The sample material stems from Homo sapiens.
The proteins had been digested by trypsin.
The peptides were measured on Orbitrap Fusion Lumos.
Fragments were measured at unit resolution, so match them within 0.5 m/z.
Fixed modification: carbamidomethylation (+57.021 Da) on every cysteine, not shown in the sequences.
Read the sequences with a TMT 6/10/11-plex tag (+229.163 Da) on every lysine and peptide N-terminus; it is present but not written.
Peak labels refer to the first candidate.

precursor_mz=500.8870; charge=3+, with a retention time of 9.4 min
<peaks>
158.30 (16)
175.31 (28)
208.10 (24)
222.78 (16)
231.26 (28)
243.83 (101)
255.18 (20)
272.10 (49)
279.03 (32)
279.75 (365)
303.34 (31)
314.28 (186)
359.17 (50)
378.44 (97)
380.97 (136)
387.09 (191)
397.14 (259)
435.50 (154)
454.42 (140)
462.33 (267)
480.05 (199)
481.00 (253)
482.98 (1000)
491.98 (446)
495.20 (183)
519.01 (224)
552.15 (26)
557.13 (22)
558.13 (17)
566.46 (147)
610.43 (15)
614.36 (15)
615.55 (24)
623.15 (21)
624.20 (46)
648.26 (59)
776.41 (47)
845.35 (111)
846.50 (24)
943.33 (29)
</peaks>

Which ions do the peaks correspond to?
y2 272.10 | y3 359.17 | y5 648.26 | y6 776.41 | y7 943.33 | b3^2 279.75 | b6^2 491.98 | y7-H3PO4 845.35 | y8-H3PO4^2 481.00 | b4-H3PO4^2 314.28 | b5-H3PO4^2 378.44 | b8-H3PO4^2 566.46 | precursor-H2O^3 495.20 | y7-H3PO4 M+1 846.50

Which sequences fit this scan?
1. RGDS[Phospho]QECSPR (0.99)

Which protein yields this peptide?
Chromatin assembly factor 1 subunit A (CHAF1A, Q13111), residues 196 to 205.

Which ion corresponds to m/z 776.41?
Peak m/z 776.41 -> y6: the last 6 residues (QECSPR), charge 1+.

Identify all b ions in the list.
b3 and b6.